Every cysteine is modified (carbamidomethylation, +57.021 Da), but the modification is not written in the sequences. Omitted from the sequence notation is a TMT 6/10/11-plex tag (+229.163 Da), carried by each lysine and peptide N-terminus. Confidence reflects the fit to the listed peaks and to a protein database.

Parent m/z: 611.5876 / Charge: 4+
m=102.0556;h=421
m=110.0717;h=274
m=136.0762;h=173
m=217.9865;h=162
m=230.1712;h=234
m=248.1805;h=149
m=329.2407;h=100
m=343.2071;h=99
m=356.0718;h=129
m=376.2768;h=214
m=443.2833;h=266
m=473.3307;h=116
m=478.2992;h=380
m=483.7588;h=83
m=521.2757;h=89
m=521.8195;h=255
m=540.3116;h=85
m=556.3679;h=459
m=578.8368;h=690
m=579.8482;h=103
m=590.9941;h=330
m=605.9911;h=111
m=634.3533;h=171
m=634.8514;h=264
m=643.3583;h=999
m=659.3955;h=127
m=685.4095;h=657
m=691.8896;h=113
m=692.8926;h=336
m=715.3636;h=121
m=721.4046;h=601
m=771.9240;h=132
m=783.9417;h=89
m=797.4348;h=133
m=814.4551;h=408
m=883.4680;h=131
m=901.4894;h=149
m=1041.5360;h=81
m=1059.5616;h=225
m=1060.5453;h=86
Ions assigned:
ion	m/z
y1	376.2768
y2	473.3307
y7++	478.2992
y8++	521.8195
y9++	578.8368
y10++	643.3583
y11++	692.8926
y12++	721.4046
y13++	771.9240
b1	329.2407
b2	443.2833
b3	556.3679
b4	685.4095
b5	814.4551
b6	901.4894
b8	1059.5616
y10-H2O++	634.3533
y10-NH3++	634.8514
b5-NH3	797.4348
b6-H2O	883.4680
b8-H2O	1041.5360
Imm-E	102.0556
intact tag	230.1712
Ranked matches:
#1 VNLEESTGVENSPTGARPK - firm
Calculated mass: 2442.3120 Da; Precursor mass error: +3.8 ppm; Bonds covered: 14 of 18; Species: Rattus norvegicus; Residues the ladder does not order: P13-R17

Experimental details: The specimen is from Rattus norvegicus. Conditions of this sample: material: adenohypophysis; multiplexed conditions: negative control and GnRH (gonadorelin) treated. The protease used was trypsin. MS/MS on Q Exactive HF, fragmentation by HCD.